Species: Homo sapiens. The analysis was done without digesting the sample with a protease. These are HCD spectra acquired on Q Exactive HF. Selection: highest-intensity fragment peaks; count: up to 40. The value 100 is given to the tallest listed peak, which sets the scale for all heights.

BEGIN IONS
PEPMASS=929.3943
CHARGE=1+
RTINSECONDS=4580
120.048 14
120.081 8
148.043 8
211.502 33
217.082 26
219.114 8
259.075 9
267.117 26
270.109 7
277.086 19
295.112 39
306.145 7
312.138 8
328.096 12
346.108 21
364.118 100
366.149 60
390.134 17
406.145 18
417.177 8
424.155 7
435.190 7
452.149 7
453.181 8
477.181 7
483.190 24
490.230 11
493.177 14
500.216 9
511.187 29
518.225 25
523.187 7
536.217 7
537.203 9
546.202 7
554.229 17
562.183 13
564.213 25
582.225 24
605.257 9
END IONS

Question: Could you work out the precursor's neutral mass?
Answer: It is 928.387 Da, since (m/z − 1.00728) × 1 gives that value.

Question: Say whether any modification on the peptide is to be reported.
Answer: Yep: oxidation on M3.

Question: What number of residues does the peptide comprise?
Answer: Its length is 8 residues.

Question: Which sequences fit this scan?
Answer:
1. SEM[Oxidation]FASEL - 90%
2. EM[Oxidation]FASELS - 5%

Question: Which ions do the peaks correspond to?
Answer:
120.08  Imm-F
217.08  b2
306.15  int. FAS
364.12  b3
366.15  int. M[Oxidation]FA
406.15  int. EM[Oxidation]F-H2O
424.16  int. EM[Oxidation]F
435.19  int. FASE
453.18  int. M[Oxidation]FAS
483.19  a4
493.18  b4-H2O
511.19  b4
518.23  b5-CH4SO
554.23  a5
564.21  b5-H2O
582.23  b5
605.26  b6-CH4SO